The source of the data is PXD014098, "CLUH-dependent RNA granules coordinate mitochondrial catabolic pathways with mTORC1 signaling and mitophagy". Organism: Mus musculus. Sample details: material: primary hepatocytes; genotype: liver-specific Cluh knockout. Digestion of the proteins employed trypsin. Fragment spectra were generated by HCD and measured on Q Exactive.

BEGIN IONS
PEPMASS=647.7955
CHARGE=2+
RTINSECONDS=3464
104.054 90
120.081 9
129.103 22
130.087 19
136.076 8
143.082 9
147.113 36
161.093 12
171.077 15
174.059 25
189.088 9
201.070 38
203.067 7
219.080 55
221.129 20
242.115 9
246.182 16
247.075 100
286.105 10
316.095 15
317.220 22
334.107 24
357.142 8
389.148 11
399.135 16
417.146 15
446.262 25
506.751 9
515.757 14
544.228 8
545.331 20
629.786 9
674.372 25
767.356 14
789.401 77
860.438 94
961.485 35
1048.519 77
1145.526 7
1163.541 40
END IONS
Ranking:
#1 MDSTAN(+0.98)EVEAVK | 0.99
Calculated monoisotopic mass: 1293.5758 Da; Precursor error: +0.5 ppm; Bond coverage: 11 of 11; Protein: Protein disulfide-isomerase (P4hb, P09103); Location: 427-438; Protein's organism: Mus musculus; Residues the ladder does not order: none
Peak assignments: 147.11 y1 | 246.18 y2 | 317.22 y3 | 446.26 y4 | 545.33 y5 | 674.37 y6 | 789.40 y7 | 860.44 y8 | 961.49 y9 | 1048.52 y10 | 1163.54 y11 | 247.08 b2 | 334.11 b3 | 129.10 y1-18 | 130.09 y1-17 | 515.76 y10-18^2 | 1145.53 y11-18 | 316.10 b3-18 | 417.15 b4-18 | 219.08 a2 | 161.09 int ST-28 | 171.08 int ST-18 | 189.09 int ST | 203.07 int DS | 104.05 imm(M)